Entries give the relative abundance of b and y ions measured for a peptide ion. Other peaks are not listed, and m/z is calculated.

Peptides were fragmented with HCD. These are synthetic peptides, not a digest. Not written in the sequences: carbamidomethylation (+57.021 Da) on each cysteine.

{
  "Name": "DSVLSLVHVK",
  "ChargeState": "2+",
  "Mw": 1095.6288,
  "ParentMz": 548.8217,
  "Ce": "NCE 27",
  "ms2": [[147.11,7,"y1"],[203.07,17,"b2"],[246.18,6,"y2"],[302.13,41,"b3"],[341.72,1,"y6++"],[383.24,16,"y3"],[398.26,10,"y7++"],[415.22,10,"b4"],[447.79,19,"y8++"],[482.31,16,"y4"],[491.31,7,"y9++"],[502.25,4,"b5"],[595.39,17,"y5"],[615.33,2,"b6"],[682.42,100,"y6"],[714.40,1,"b7"],[795.51,95,"y7"],[851.46,5,"b8"],[894.58,11,"y8"],[950.53,5,"b9"]]
}

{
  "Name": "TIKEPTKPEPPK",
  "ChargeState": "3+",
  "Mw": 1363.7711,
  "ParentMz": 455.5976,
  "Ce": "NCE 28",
  "ms2": [[147.11,6,"y1"],[171.11,1,"y3++"],[215.14,19,"b2"],[244.17,6,"y2"],[284.16,28,"y5++"],[285.17,1,"b5++"],[335.69,1,"b6++"],[341.22,52,"y3"],[343.23,3,"b3"],[348.21,3,"y6++"],[398.73,1,"y7++"],[399.74,3,"b7++"],[447.26,27,"y8++"],[448.27,3,"b8++"],[470.26,2,"y4"],[472.28,14,"b4"],[511.78,9,"y9++"],[512.79,15,"b9++"],[561.31,10,"b10++"],[567.31,40,"y5"],[569.33,2,"b5"],[575.83,100,"y10++"],[609.84,3,"b11++"],[632.37,8,"y11++"],[670.38,5,"b6"],[695.41,3,"y6"],[796.46,1,"y7"],[798.47,4,"b7"],[893.51,14,"y8"],[895.52,1,"b8"],[1022.55,3,"y9"],[1024.57,1,"b9"]]
}

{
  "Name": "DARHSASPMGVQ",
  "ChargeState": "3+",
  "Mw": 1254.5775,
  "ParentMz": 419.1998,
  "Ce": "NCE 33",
  "ms2": [[147.08,100,"y1"],[187.07,1,"b2"],[240.62,1,"b4++"],[246.14,3,"y2"],[284.14,4,"b5++"],[319.65,9,"b6++"],[343.17,4,"b3"],[363.17,57,"b7++"],[411.70,24,"b8++"],[477.22,13,"b9++"],[480.23,4,"b4"],[505.73,26,"b10++"],[567.26,2,"b5"],[638.30,7,"b6"],[689.33,1,"y7"],[725.33,41,"b7"],[953.43,1,"b9"],[1010.45,17,"b10"]]
}

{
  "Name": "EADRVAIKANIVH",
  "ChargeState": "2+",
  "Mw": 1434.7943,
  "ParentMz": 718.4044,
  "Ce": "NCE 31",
  "ms2": [[156.08,100,"y1"],[201.09,3,"b2"],[255.15,31,"y2"],[368.23,5,"y3"],[472.22,3,"b4"],[482.27,4,"y4"],[534.79,8,"b10++"],[553.31,5,"y5"],[560.85,11,"y10++"],[571.28,2,"b5"],[591.34,10,"b11++"],[618.36,9,"y11++"],[640.87,22,"b12++"],[642.32,8,"b6"],[653.88,4,"y12++"],[681.40,4,"y6"],[755.40,27,"b7"],[883.50,9,"b8"],[954.54,4,"b9"],[1068.58,5,"b10"],[1181.66,16,"b11"],[1280.73,44,"b12"]]
}

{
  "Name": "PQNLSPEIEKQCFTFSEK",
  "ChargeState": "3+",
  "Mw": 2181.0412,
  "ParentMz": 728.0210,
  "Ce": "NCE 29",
  "ms2": [[147.11,28,"y1"],[226.12,100,"b2"],[276.16,12,"y2"],[340.16,46,"b3"],[363.19,32,"y3"],[453.25,24,"b4"],[510.26,19,"y4"],[540.28,25,"b5"],[587.78,18,"y9++"],[611.30,20,"y5"],[632.83,4,"b11++"],[652.30,15,"y10++"],[708.85,14,"y11++"],[712.85,2,"b12++"],[758.37,19,"y6"],[766.37,23,"b7"],[773.37,4,"y12++"],[821.89,87,"y13++"],[865.41,70,"y14++"],[879.46,6,"b8"],[918.40,40,"y7"],[921.95,20,"y15++"],[953.95,4,"b16++"],[978.97,69,"y16++"],[1008.50,6,"b9"],[1018.48,3,"b17++"],[1043.00,13,"y17++"],[1046.46,35,"y8"],[1136.59,2,"b10"],[1174.56,18,"y9"],[1303.60,21,"y10"],[1416.68,6,"y11"],[1642.78,14,"y13"],[1729.81,3,"y14"]]
}

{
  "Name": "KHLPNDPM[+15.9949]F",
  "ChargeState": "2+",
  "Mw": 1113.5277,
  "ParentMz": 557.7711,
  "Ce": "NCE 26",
  "ms2": [[166.09,6,"y1"],[266.16,17,"b2"],[313.12,7,"y2"],[353.19,1,"b6++"],[379.25,83,"b3"],[401.71,4,"b7++"],[410.17,100,"y3"],[475.23,50,"b8++"],[476.30,1,"b4"],[525.20,5,"y4"],[590.34,3,"b5"],[639.24,1,"y5"],[705.37,77,"b6"],[736.30,69,"y6"],[802.42,3,"b7"],[849.38,14,"y7"],[949.46,5,"b8"],[986.44,1,"y8"]]
}

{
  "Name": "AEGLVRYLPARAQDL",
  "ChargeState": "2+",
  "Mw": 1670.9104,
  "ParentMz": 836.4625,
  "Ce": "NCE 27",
  "ms2": [[201.09,1,"b2"],[247.13,1,"y2"],[258.11,3,"b3"],[371.19,3,"b4"],[375.19,1,"y3"],[470.26,1,"b5"],[613.85,9,"b11++"],[626.36,3,"b6"],[649.37,3,"b12++"],[713.40,3,"b13++"],[736.42,47,"y13++"],[770.42,12,"y7"],[770.92,100,"b14++"],[789.43,2,"b7"],[883.50,4,"y8"],[902.51,11,"b8"],[1046.56,6,"y9"],[1070.60,2,"b10"]]
}

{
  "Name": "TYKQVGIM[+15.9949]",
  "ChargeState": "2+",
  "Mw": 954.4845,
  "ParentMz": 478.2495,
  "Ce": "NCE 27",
  "ms2": [[166.05,100,"y1"],[265.12,9,"b2"],[279.14,10,"y2"],[336.16,12,"y3"],[339.18,1,"b6++"],[346.19,1,"y6++"],[393.21,3,"b3"],[395.73,2,"b7++"],[427.73,2,"y7++"],[435.23,7,"y4"],[521.27,7,"b4"],[563.29,3,"y5"],[620.34,9,"b5"],[677.36,9,"b6"],[691.38,47,"y6"],[790.45,12,"b7"],[854.44,5,"y7"]]
}